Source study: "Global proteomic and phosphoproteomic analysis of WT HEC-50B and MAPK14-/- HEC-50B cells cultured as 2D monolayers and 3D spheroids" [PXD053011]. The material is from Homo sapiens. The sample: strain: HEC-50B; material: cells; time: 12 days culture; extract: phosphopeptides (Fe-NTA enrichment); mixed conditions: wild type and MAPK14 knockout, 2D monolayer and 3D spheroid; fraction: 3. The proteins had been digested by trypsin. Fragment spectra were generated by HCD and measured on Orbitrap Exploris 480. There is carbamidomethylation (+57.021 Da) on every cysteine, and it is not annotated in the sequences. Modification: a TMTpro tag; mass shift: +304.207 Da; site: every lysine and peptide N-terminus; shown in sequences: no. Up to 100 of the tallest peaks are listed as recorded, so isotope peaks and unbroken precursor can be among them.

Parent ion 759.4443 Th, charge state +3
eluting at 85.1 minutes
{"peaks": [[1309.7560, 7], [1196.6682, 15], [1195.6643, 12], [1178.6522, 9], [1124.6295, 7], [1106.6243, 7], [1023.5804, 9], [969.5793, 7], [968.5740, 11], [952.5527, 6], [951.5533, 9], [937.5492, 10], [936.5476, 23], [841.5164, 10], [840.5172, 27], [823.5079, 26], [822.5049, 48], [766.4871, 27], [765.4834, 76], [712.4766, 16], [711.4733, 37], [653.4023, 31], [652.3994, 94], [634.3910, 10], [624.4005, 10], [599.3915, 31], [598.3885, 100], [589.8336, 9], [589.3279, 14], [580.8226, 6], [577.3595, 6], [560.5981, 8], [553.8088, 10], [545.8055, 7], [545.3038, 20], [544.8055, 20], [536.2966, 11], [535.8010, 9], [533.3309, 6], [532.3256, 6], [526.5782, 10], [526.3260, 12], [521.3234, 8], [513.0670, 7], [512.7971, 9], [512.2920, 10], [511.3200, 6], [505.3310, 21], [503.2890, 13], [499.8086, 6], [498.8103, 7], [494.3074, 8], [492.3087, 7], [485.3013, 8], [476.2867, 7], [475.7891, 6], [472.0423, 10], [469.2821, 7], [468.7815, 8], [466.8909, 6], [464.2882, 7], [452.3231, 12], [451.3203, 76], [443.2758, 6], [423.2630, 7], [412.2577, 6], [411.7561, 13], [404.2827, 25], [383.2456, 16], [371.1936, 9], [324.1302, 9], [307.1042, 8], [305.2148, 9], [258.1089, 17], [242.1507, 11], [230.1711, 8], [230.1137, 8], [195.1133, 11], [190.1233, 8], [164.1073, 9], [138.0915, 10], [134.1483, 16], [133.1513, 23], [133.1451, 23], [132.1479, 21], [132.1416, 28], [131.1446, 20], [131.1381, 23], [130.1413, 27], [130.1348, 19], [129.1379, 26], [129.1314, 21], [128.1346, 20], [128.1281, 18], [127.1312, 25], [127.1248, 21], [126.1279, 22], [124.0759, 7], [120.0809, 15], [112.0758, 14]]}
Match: VTFIGNSTAIQELFK
Posterior probability: 99%
Modified residues: only the fixed ones
Chemical formula: C93[13C]14H172N20[15N]4O29
Calculated mass: 2275.3073 Da
Cleavages seen: 14 of 14
Protein's organism: Homo sapiens
Observed mass: 2275.311 Da
Termini: one end was not made by the enzyme
What each peak is: 120.08 imm(F), 126.13 tag reporter, 127.12 tag reporter, 127.13 tag reporter, 128.13 tag reporter, 128.13 tag reporter, 129.13 tag reporter, 129.14 tag reporter, 130.13 tag reporter, 130.14 tag reporter, 131.14 tag reporter, 131.14 tag reporter, 132.14 tag reporter, 132.15 tag reporter, 133.15 tag reporter, 133.15 tag reporter, 134.15 tag reporter, 230.11 QE-CO internal, 242.15 IQ internal, 258.11 QE internal, 305.21 intact tag, 371.19 IQE internal, 404.28 b1, 411.76 y4-H2O(2+), 412.26 y4-H2O(2+) iso1, 451.32 y1, 452.32 y1 iso1, 475.79 y5-H2O(2+), 476.29 y5-H2O(2+) iso1, 505.33 b2, 532.33 y6-H2O(2+), 598.39 y2, 599.39 y2 iso1, 624.40 a3, 634.39 b3-H2O, 652.40 b3, 653.40 b3 iso1, 711.47 y3, 712.48 y3 iso1, 765.48 b4, 766.49 b4 iso1, 822.50 b5, 823.51 b5 iso1, 840.52 y4, 841.52 y4 iso1, 936.55 b6, 937.55 b6 iso1, 951.55 y5-NH3, 952.55 y5-NH3 iso1, 968.57 y5, 969.58 y5 iso1, 1023.58 b7, 1106.62 b8-H2O, 1124.63 b8, 1195.66 b9, 1196.67 b9 iso1